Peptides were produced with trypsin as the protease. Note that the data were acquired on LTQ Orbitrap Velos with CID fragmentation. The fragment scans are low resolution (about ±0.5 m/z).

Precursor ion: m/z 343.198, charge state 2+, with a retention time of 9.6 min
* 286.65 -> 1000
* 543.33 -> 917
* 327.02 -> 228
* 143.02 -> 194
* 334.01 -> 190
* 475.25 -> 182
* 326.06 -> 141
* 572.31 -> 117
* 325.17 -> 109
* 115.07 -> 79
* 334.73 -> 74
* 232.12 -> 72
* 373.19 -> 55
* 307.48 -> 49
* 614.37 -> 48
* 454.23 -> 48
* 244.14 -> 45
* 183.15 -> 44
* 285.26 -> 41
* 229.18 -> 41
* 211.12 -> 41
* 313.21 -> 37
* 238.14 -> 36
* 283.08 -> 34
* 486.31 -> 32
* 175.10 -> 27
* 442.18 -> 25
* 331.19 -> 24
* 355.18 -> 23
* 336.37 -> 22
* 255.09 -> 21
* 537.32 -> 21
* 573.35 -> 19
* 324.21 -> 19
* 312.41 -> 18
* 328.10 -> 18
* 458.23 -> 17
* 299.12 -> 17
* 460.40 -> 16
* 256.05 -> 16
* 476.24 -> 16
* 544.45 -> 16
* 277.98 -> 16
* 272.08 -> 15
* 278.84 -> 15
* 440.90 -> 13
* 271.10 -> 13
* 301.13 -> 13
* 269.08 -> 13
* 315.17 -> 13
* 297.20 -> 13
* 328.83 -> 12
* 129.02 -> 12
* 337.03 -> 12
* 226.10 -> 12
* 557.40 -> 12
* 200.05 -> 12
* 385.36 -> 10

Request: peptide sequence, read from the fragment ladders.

Neutral precursor mass: 684.381 Da, from m/z 343.198 at charge 2+.

y ions, from the C-terminus, starting at water plus a proton (19.018):
y2 244.14: +225.12 = a gap that could be K/Q + P
y3 373.19: +129.05 = E
y4 486.31: +113.12 = L/I
y5 543.33: +57.02 = G
y6 614.37: +71.04 = A
Gap between the last y ion and the whole peptide (MH+): 71.02 = A

b series, reading in from the N-terminus, initial value a proton (1.007):
b2 143.02: +142.01 = maybe A + A
b4 313.21: +170.19 = a gap that could be A + V, or G + L/I
b5 442.18: +128.97 = E
Interval from the last b ion to the full peptide (MH+ less H2O): 225.20 = a gap that could be K/Q + P

The steps fix AAGLE<gap 225.12>, where a mass stands for residues that they leave open. Read L as L or I.

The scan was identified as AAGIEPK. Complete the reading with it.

The gap of 225.12 is PK, calculated 225.148.
Calculated mass 684.381 Da; observed 684.381 Da.

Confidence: 99%
Fragment assignments: 115.07 [a2] | 143.02 [b2] | 244.14 [y2] | 313.21 [b4] | 334.01 [parent-H2O 2+] | 355.18 [y3-H2O] | 373.19 [y3] | 442.18 [b5] | 486.31 [y4] | 543.33 [y5] | 544.45 [y5 13C] | 614.37 [y6]